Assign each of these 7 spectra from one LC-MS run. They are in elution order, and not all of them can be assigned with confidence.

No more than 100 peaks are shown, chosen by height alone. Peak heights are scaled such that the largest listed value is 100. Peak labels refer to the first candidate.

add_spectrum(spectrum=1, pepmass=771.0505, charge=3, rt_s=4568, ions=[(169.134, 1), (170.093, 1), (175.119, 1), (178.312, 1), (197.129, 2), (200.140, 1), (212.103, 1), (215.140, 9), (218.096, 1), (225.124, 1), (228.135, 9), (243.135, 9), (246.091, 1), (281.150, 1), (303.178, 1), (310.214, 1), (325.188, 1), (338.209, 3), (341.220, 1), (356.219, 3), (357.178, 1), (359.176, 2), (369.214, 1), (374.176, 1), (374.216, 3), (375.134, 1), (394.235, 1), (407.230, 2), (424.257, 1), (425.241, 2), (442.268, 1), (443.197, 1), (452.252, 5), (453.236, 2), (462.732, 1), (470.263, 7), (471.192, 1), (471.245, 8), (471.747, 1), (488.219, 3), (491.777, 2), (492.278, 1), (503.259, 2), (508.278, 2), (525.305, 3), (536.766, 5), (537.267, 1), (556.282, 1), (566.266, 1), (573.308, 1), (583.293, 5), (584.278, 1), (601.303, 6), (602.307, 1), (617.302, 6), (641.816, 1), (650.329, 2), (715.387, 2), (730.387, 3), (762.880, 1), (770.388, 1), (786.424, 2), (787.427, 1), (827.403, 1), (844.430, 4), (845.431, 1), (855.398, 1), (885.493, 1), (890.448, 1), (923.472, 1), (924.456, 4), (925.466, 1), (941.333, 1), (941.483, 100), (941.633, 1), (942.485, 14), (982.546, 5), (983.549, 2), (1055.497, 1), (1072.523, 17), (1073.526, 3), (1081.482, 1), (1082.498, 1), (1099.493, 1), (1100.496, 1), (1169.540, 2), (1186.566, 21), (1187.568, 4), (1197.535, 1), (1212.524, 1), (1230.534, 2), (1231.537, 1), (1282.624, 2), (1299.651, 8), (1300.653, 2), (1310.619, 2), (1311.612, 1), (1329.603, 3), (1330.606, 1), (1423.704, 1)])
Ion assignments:
715.387 y7
786.424 y8 +A
885.493 y9 +V
982.546 y10 +P
491.777 y10++
1099.493 b10
1230.534 b11 +M
1329.603 b12 +V
827.403 b16++
425.241 b4-H2O
1081.482 b10-H2O
1212.524 b11-H2O
492.278 y10++ isotope
787.427 y8 isotope
983.549 y10 isotope
1100.496 b10 isotope
1231.537 b11 isotope
1330.606 b12 isotope
Peptide matches:
  SLELSDHSETMVPVAGQGRNAL (prob. 0.60)

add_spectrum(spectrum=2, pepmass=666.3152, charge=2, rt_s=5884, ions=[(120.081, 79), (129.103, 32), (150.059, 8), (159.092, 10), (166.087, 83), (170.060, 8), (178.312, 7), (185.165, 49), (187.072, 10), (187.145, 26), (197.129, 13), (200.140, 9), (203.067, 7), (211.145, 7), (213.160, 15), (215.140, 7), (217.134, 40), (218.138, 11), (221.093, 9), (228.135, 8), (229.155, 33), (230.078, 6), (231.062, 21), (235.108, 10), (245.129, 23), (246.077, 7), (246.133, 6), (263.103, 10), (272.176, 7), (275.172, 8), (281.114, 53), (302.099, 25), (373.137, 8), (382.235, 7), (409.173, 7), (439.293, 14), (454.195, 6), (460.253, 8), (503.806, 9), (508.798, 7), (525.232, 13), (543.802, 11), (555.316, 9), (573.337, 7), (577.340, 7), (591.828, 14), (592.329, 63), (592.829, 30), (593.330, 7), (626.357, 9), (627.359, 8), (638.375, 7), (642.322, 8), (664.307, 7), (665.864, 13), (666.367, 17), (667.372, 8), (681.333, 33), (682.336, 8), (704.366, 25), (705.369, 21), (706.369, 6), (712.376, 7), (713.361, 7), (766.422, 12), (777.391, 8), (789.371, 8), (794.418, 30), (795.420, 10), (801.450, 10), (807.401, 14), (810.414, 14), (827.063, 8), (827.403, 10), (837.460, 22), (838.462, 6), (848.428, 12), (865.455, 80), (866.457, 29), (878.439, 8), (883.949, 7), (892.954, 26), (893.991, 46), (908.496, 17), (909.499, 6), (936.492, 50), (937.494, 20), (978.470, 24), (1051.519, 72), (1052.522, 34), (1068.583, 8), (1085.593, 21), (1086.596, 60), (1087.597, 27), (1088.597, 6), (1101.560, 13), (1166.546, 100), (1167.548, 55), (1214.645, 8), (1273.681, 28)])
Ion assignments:
166.087 y1 +F
281.114 y2 +D
807.401 y7
878.439 y8 +A
454.195 b4
525.232 b5 +A
681.333 b6 +R
794.418 b7 +L
865.455 b8 +A
936.492 b9 +A
1051.519 b10 +D
1166.546 b11 +D
263.103 y2-H2O
664.307 b6-NH3
777.391 b7-NH3
848.428 b8-NH3
197.129 a2
766.422 a7
837.460 a8
908.496 a9
187.072 internal AD
203.067 internal DD-CO
230.078 internal DN
231.062 internal DD
302.099 internal ADD
373.137 internal AADD
120.081 imm. F
682.336 b6 isotope
795.420 b7 isotope
838.462 a8 isotope
866.457 b8 isotope
909.499 a9 isotope
937.494 b9 isotope
1052.522 b10 isotope
1167.548 b11 isotope
Peptide matches:
  [Gln->pyro-Glu]-QIDNARLAADDF (prob. 0.99)
Elemental formula: C57H86N16O21
Intensity explained: 49%
Likely interfering peptide: LVGGASLKPEFVDIINAKQ [z=3] - b2 213.160, y2 275.172, y4 460.253, y5 573.337, y7 801.450, y11 1273.681

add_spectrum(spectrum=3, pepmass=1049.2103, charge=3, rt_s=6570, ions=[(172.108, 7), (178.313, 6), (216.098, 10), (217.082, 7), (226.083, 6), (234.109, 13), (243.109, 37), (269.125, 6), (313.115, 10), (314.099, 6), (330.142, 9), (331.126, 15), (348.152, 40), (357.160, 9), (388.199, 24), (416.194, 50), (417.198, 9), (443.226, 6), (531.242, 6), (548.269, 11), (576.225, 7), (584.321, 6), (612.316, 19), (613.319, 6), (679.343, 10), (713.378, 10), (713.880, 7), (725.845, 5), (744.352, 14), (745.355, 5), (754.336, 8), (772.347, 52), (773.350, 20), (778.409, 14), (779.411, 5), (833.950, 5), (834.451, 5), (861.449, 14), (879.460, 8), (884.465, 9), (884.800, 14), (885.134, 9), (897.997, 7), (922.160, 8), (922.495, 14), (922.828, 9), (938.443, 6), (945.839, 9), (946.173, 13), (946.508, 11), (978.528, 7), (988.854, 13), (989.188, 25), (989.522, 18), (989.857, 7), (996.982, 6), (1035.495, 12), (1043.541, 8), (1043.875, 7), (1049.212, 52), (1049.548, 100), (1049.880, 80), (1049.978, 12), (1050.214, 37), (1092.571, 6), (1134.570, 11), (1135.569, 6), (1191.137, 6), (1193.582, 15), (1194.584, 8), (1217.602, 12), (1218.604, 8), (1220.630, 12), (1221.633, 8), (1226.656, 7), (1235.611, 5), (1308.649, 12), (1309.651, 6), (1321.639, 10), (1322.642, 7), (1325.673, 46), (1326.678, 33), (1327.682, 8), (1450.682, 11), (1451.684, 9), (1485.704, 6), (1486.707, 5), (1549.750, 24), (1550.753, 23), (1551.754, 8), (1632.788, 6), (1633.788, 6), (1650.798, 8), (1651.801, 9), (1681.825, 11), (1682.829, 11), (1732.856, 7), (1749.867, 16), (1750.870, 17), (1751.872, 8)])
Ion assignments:
713.378 b12++
833.950 b14++ +QI
897.997 b15++ +K
1043.541 precursor-NH3+++
1049.212 precursor+++
713.880 b12++ isotope
834.451 b14++ isotope
1043.875 precursor-NH3+++ isotope
1049.548 precursor+++ isotope
1049.880 precursor+++ 2nd isotope
1050.214 precursor+++ 3rd isotope
Peptide matches:
  RAKEELERQAVDQIKSQEQLAAELAEY (prob. 0.90)
Elemental formula: C134H221N39O48
Intensity explained: 22%
Protein: Ezrin (EZR, P15311)

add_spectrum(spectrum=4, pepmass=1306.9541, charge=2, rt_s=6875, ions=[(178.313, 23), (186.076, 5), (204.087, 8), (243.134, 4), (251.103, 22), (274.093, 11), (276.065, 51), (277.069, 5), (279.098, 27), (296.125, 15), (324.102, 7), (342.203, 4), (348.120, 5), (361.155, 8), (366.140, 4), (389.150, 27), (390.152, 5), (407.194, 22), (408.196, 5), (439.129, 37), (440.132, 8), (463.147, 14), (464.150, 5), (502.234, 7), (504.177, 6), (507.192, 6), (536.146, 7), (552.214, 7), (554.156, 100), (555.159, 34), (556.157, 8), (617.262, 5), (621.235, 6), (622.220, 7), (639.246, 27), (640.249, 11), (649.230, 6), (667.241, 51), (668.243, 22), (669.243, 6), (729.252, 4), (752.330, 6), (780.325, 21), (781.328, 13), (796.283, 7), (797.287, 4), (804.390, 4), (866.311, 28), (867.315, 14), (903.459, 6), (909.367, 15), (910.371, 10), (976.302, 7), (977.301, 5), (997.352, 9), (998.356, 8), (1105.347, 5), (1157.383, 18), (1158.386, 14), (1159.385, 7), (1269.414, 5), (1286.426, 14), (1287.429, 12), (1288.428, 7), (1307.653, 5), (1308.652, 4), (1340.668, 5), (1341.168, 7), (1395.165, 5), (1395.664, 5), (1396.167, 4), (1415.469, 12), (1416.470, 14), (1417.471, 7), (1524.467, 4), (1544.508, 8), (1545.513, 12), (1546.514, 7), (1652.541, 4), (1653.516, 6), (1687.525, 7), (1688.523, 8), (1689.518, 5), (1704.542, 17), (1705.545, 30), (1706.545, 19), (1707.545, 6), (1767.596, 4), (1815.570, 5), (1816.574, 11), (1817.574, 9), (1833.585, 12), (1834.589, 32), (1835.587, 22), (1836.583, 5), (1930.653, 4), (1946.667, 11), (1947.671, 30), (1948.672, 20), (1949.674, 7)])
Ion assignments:
296.125 y2 +NY
729.252 y6
866.311 y7 +H
997.352 y8 +M
1157.383 y9 +C[Carbamidomethyl]
1286.426 y10 +E
1415.469 y11 +E
1544.508 y12 +E
1704.542 y13 +C[Carbamidomethyl]
1833.585 y14 +E
1946.667 y15 +L
279.098 b2 +DY
439.129 b3 +C[Carbamidomethyl]
554.156 b4 +D
667.241 b5 +I
780.325 b6 +L
909.367 b7 +E
1687.525 y13-NH3
1815.570 y14-H2O
1816.574 y14-NH3
536.146 b4-H2O
649.230 b5-H2O
251.103 a2
639.246 a5
752.330 a6
243.134 internal LE
276.065 internal C[Carbamidomethyl]D
324.102 internal YC[Carbamidomethyl]
342.203 internal DIL
389.150 internal C[Carbamidomethyl]DI
502.234 internal C[Carbamidomethyl]DIL
552.214 internal YC[Carbamidomethyl]DI
277.069 internal C[Carbamidomethyl]D isotope
390.152 internal C[Carbamidomethyl]DI isotope
440.132 b3 isotope
555.159 b4 isotope
640.249 a5 isotope
668.243 b5 isotope
669.243 b5 2nd isotope
781.328 b6 isotope
867.315 y7 isotope
910.371 b7 isotope
998.356 y8 isotope
1158.386 y9 isotope
1159.385 y9 2nd isotope
1287.429 y10 isotope
1288.428 y10 2nd isotope
1416.470 y11 isotope
1417.471 y11 2nd isotope
1545.513 y12 isotope
1546.514 y12 2nd isotope
1688.523 y13-NH3 isotope
1689.518 y13-NH3 2nd isotope
1705.545 y13 isotope
1706.545 y13 2nd isotope
1707.545 y13 3rd isotope
1817.574 y14-NH3 isotope
Peptide matches:
  DYC[Carbamidomethyl]DILEC[Carbamidomethyl]EEEC[Carbamidomethyl]MHC[Carbamidomethyl]SGENY (prob. 0.99)
Elemental formula: C103H149N27O43S5
Intensity explained: 71%
Protein: Plasminogen (PLG, P00747)

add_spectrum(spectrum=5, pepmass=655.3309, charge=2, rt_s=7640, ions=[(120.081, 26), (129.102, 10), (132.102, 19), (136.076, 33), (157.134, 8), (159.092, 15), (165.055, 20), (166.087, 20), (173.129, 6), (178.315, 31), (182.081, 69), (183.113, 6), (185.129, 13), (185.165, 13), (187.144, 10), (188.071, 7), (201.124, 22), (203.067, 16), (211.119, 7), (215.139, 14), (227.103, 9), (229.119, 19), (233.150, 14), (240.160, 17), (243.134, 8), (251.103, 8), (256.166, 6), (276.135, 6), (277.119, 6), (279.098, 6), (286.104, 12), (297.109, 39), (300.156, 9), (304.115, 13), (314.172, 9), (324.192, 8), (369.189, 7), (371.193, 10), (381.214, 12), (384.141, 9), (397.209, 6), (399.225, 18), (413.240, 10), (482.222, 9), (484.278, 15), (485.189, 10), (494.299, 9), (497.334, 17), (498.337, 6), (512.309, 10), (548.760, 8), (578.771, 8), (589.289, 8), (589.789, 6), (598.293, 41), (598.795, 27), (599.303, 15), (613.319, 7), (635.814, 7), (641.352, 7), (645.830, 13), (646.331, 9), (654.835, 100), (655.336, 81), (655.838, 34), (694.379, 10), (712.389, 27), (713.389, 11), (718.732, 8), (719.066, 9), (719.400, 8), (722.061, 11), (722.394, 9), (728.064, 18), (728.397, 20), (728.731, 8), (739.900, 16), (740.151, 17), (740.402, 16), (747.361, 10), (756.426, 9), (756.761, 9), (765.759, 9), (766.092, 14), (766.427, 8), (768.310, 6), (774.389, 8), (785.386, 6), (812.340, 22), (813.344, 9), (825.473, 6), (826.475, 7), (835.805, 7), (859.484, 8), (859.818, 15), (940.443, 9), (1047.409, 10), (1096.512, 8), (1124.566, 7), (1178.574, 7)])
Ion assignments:
182.081 y1 +Y
297.109 y2 +D
384.141 y3 +S
485.189 y4 +T
229.119 b2 +EV
399.225 b4 +IG
512.309 b5 +I
641.352 b6 +E
712.389 b7 +A
825.473 b8 +L
279.098 y2-H2O
324.192 b3-H2O
381.214 b4-H2O
494.299 b5-H2O
694.379 b7-H2O
201.124 a2
286.104 internal TSD-H2O
300.156 internal GIE
304.115 internal TSD
314.172 internal IEA
371.193 internal GIEA
413.240 internal IGIE
136.076 imm. Y
713.389 b7 isotope
Peptide matches:
  EVIGIEALTSDY (prob. 0.99)
Elemental formula: C58H92N12O22
Intensity explained: 27%
Protein: Dipeptidyl peptidase 4 (DPP4, P27487)

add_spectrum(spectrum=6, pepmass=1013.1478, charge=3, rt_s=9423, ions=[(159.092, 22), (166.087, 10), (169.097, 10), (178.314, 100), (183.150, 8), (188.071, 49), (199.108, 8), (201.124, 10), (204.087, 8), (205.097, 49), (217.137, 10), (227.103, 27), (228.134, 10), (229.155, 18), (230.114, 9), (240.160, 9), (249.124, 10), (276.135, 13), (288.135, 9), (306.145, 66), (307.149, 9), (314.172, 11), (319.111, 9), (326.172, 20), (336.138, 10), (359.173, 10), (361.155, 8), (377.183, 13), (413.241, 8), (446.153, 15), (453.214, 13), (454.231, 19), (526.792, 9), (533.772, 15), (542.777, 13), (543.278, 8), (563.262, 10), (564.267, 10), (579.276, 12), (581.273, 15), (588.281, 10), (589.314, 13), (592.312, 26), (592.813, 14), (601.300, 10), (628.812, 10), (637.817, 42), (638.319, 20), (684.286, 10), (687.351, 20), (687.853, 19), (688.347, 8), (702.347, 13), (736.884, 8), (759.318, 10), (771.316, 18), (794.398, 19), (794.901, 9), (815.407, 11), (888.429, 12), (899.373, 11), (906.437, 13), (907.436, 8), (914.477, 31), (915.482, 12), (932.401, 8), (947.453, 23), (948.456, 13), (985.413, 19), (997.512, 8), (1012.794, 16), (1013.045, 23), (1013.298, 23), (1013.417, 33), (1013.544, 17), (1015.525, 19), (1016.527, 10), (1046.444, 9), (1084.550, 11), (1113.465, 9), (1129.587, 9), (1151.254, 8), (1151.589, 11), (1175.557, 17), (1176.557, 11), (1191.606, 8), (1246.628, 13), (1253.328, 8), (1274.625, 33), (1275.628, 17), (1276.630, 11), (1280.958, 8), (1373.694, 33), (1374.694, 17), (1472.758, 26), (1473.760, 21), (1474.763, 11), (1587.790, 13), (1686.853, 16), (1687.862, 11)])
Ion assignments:
205.097 y1 +W
306.145 y2 +T
453.214 y3 +F
581.273 y4 +Q
906.437 y7 +PEV
589.314 b5
815.407 b7 +PE
914.477 b8 +V
1015.525 b9 +T
1175.557 b10 +C[Carbamidomethyl]
588.281 b10++
1274.625 b11 +V
637.817 b11++
1373.694 b12 +V
687.351 b12++
1472.758 b13 +V
736.884 b13++
1587.790 b14 +D
794.398 b14++
1686.853 b15 +V
288.135 y2-H2O
563.262 y4-H2O
888.429 y7-H2O
997.512 b9-H2O
579.276 b10-H2O++
628.812 b11-H2O++
217.137 a2
1246.628 a11
314.172 internal VVD
326.172 internal PEV
359.173 internal C[Carbamidomethyl]VV
361.155 internal VTC[Carbamidomethyl]
377.183 internal QFT
413.241 internal VVVD
446.153 internal SQDD
454.231 internal PEVQ
601.300 internal PEVQF
702.347 internal PEVQFT
159.092 imm. W
307.149 y2 isotope
638.319 b11++ isotope
687.853 b12++ isotope
794.901 b14++ isotope
907.436 y7 isotope
915.482 b8 isotope
1016.527 b9 isotope
1176.557 b10 isotope
1275.628 b11 isotope
1276.630 b11 2nd isotope
1374.694 b12 isotope
1473.760 b13 isotope
1474.763 b13 2nd isotope
1687.862 b15 isotope
Peptide matches:
  MISRTPEVTC[Carbamidomethyl]VVVDVSQDDPEVQFTW (prob. 0.99)
Elemental formula: C132H205N33O45S2
Intensity explained: 55%

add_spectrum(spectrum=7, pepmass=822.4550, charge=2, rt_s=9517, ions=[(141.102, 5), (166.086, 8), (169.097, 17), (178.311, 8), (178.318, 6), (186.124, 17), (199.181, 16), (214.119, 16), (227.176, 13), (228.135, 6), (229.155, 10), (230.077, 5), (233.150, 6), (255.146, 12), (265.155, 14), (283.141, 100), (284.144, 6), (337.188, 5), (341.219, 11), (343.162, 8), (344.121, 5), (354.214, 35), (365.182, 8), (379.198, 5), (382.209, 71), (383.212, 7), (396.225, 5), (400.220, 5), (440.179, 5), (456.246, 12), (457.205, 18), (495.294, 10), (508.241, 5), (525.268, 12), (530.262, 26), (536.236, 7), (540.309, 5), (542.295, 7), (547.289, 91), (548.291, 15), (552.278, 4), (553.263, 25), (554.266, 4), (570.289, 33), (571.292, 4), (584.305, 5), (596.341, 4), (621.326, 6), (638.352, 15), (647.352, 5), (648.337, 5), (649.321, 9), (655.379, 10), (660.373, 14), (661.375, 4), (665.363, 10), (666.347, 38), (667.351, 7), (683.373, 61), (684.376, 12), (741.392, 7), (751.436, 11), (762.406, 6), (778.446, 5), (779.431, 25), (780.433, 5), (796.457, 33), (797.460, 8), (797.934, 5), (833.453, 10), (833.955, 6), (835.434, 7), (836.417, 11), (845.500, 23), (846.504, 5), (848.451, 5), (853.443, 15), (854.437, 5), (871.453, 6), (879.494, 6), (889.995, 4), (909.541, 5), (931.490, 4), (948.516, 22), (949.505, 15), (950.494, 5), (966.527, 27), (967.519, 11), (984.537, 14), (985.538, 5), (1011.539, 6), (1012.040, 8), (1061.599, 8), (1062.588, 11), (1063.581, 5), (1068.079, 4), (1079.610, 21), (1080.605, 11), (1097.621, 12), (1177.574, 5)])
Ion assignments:
166.086 y1 +F
265.155 y2 +V
379.198 y3 +N
547.289 y5 +PA
660.373 y6 +L
848.451 y8 +ST
227.176 b2 +IL
341.219 b3 +N
456.246 b4 +D
570.289 b5 +N
683.373 b6 +L
796.457 b7 +I
984.537 b9 +ST
1097.621 b10 +L
530.262 y5-NH3
552.278 b5-H2O
553.263 b5-NH3
665.363 b6-H2O
666.347 b6-NH3
778.446 b7-H2O
779.431 b7-NH3
966.527 b9-H2O
1079.610 b10-H2O
199.181 a2
542.295 a5
655.379 a6
141.102 internal PA-CO
169.097 internal PA
186.124 internal NV-CO
214.119 internal NV
228.135 internal LN
230.077 internal ND
283.141 internal PAN
343.162 internal LND
344.121 internal NDN
382.209 internal PANV
396.225 internal LPAN
457.205 internal LNDN
284.144 internal PAN isotope
383.212 internal PANV isotope
548.291 y5 isotope
554.266 b5-NH3 isotope
571.292 b5 isotope
661.375 y6 isotope
667.351 b6-NH3 isotope
684.376 b6 isotope
780.433 b7-NH3 isotope
797.460 b7 isotope
985.538 b9 isotope
1080.605 b10-H2O isotope
Peptide matches:
  ILNDNLISTLPANVF (prob. 0.99)
Elemental formula: C75H122N18O23
Intensity explained: 68%
Protein: SLIT and NTRK-like protein 1 (SLITRK1, Q96PX8)

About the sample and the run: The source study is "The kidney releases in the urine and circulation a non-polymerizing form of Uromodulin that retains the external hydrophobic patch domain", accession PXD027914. Organism of origin: Homo sapiens. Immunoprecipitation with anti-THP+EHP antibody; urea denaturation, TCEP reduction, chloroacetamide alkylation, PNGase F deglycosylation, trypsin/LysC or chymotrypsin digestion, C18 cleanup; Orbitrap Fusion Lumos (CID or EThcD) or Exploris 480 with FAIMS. The sample: method: Orbitrap Fusion Lumos, chymotrypsin digest, EThcD. Protein cleavage by chymotrypsin. Precursors were fragmented using HCD.